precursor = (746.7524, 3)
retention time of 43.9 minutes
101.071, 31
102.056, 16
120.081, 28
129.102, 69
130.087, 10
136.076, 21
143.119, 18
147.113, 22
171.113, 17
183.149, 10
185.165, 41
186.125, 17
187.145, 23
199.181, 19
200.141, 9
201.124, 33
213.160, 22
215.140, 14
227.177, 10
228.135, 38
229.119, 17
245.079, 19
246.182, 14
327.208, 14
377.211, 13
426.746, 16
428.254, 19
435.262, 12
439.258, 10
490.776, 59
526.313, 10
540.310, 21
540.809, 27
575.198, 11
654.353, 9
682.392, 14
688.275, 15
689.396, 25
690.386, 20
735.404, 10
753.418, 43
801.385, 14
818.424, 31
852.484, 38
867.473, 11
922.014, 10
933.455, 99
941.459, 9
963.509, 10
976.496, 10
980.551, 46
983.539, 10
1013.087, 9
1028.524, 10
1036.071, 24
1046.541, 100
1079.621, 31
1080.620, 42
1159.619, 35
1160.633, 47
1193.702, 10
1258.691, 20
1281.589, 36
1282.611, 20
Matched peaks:
| m/z | ion |
|---|---|
| 1046.541 | y9+ |
| 933.455 | y8+ |
| 129.102 | y1-H2O+ |
| 490.776 | b9++ |
| 1160.633 | y10+ M+1 |
| 980.551 | b9+ |
| 753.418 | b7+ |
| 1080.620 | b10+ M+1 |
| 185.165 | internal VI-CO |
| 852.484 | b8+ |
| 228.135 | internal VQ |
| 1159.619 | y10+ |
| 201.124 | internal EV-CO |
| 1079.621 | b10+ |
| 101.071 | imm(Q) |
| 818.424 | y7+ |
| 540.809 | b10++ M+1 |
| 213.160 | internal VI |
| 147.113 | y1+ |
| 540.310 | b10++ |
| 1258.691 | y11+ |
| 199.181 | internal IL-CO |
| 245.079 | internal DE |
| 428.254 | b4+ |
| 143.119 | a2+ |
| 229.119 | internal EV |
| 186.125 | internal GK |
| 171.113 | b2+ |
| 102.056 | imm(E) |
| 426.746 | b8++ |
| 246.182 | y2+ |
| 377.211 | b7++ |
| 227.177 | internal IL |
| 1028.524 | y9-H2O+ |
| 735.404 | b7-H2O+ |
| 130.087 | y1-NH3+ |
| 963.509 | b9-NH3+ |
| 654.353 | b6+ |
| 200.141 | internal VQ-CO |
Putative IDs:
1) LGKEPEVVQVILDESNEIVK (confidence 99%)
Mods: none; Chemical formula: C99H168N24O34; Calculated monoisotopic mass: 2237.2155 Da; Precursor mass error: +8.9 ppm; Matched intensity: 75%; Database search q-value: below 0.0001; Protein: Coenzyme F420:L-glutamate ligase (cofE, Q6LYQ1); Location: 74-93; Species: Methanococcus maripaludis; Observed mass: 2237.235 Da; Order taken from the database: L1-G2, K3-E4, P5-E6, E14-I18

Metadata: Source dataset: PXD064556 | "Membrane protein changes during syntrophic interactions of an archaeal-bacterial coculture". Organisms in this study: Nitratidesulfovibrio vulgaris str. Hildenborough and Methanococcus maripaludis S2. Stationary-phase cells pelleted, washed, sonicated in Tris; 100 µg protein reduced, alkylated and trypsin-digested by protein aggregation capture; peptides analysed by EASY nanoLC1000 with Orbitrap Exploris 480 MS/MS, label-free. The proteins had been digested by trypsin. Peptides were fragmented with HCD and the spectra were recorded on Orbitrap Exploris 480.